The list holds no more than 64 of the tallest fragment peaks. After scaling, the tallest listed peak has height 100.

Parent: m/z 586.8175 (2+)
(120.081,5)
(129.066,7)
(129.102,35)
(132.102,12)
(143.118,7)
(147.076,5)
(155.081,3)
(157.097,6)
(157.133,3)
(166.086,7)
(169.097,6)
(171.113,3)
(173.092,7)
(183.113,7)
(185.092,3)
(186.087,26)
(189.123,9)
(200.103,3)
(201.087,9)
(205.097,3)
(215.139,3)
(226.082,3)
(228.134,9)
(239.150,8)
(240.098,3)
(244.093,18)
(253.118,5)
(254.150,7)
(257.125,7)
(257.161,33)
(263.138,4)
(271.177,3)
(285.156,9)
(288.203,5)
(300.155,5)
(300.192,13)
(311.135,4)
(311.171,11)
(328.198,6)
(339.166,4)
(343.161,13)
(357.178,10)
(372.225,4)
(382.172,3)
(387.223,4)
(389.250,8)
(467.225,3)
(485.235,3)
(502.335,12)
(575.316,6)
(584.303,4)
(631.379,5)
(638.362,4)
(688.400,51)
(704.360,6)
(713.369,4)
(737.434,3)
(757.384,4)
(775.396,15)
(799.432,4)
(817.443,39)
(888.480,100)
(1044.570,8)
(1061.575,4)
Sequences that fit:
1. GAGVAEGELTRL (confidence 0.99)
Monoisotopic mass: 1171.6197 Da
Backbone bonds with an ion: 10 of 11
Protein: Putative phospholipase B-like 3 (Y54F10AM.8, Q9BL07)
Organism: Caenorhabditis elegans
Neutral mass: 1171.620 Da
Order taken from the database: G1-A2
Identified fragments:
888.48: y8
688.40: y6
817.44: y7
129.10: internal GV-CO
257.16: a4
186.09: b3
502.34: y4
132.10: y1
357.18: internal GVAE
228.13: internal AGV
285.16: b4
201.09: internal AE
389.25: y3
1044.57: y10
129.07: b2
173.09: internal AE-CO
143.12: internal VA-CO
157.10: internal GV
300.16: internal VAE
288.20: y2
631.38: y5
372.23: y3-NH3
799.43: y7-H2O
171.11: internal VA
215.14: internal LT
467.23: b6-H2O
485.24: b6
271.18: y2-NH3

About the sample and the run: Derived from Caenorhabditis elegans. Recorded for this sample: strain: syp-4::ha(ie29); gfp::cosa-1(meIs8); genotype: HA-tagged SYP-4, GFP-tagged COSA-1; material: meiotic nuclei from germline; time: young adult (48 hours after L1); medium: peptone-enriched nematode growth medium with E. coli OP50; treatment: bait: anti-HA antibody (SYP-4::HA); extract: anti-HA immunoprecipitation, in-gel digestion. The digestion used chymotrypsin.